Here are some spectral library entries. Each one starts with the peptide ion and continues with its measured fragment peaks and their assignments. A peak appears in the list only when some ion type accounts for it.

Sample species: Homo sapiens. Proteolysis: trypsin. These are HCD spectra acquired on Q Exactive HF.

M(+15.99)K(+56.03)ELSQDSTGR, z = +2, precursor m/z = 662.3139
175.119 38 y1
232.141 11 y2
268.165 18 b2-CH4SO
332.164 66 b2
333.190 8 y3
397.209 17 b3-CH4SO
420.223 25 y4
461.206 46 b3
535.245 20 y5
574.291 10 b4
630.317 20 precursor-CH4SO^2
750.339 91 y7
863.422 88 y8
974.456 9 y9-H2O
975.445 8 y9-NH3
992.465 100 y9
1176.583 13 y10
Probability: 0.90